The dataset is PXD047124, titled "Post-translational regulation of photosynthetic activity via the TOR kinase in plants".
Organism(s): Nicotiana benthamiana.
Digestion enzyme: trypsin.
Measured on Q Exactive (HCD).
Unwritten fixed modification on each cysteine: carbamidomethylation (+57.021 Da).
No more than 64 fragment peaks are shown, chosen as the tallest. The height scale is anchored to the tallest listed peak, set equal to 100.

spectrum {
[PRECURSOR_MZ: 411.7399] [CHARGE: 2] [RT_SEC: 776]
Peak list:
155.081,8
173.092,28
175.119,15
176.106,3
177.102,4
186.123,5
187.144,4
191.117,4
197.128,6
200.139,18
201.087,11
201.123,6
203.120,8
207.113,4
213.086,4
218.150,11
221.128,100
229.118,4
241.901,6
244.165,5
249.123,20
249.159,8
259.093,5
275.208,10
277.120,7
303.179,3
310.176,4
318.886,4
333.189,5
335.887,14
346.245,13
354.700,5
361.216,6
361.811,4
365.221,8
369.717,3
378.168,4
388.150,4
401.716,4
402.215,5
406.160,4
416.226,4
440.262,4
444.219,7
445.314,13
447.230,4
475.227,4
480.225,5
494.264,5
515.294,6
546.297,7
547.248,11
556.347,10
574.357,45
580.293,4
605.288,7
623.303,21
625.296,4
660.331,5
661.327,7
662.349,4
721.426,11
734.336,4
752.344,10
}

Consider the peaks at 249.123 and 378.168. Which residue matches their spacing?
The observed gap, 129.045, agrees with the residue mass of glutamate (E), 129.043.

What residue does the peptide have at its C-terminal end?
Lysine, K.

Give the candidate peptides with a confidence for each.
* TFEVAKK | good

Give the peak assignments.
221.128 (a2); 574.357 (y5); 249.123 (b2); 445.314 (y4); 346.245 (y3); 721.426 (y6); 275.208 (y2); 556.347 (y5-H2O); 361.216 (y6(2+)); 378.168 (b3)